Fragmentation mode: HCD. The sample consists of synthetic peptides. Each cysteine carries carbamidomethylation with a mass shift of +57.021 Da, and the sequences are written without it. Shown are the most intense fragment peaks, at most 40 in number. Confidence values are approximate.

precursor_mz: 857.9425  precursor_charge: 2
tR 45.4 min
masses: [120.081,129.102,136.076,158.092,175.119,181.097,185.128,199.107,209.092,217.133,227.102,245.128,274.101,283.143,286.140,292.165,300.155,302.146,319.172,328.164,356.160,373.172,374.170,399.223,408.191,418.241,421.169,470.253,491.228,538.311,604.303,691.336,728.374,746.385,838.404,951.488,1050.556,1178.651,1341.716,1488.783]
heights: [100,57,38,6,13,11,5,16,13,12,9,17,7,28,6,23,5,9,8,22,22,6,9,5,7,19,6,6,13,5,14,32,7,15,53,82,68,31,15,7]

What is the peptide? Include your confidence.
EPFYKVLFSGEVSGR
Est. probability: 99%

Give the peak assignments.
F immonium (120.081) | Y immonium (136.076) | y_1-17 (158.092) | y_1 (175.119) | a_2 (199.107) | b_2-18 (209.092) | int PF-28 (217.133) | b_2 (227.102) | int PF (245.128) | int SGE (274.101) | int GEV (286.140) | int YK (292.165) | y_3-17 (302.146) | y_3 (319.172) | b_3-18 (356.160) | int SGEV (373.172) | b_3 (374.170) | int PFY (408.191) | y_4 (418.241) | int FSGE (421.169) | y_6 (604.303) | y_7 (691.336) | b_6-18 (746.385) | y_8 (838.404) | y_9 (951.488) | y_10 (1050.556) | y_11 (1178.651) | y_12 (1341.716) | y_13 (1488.783)

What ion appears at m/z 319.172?
m/z: 319.172 | Ion: y_3 | Description: the last 3 residues (SGR), charge 1+

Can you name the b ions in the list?
b2 and b3.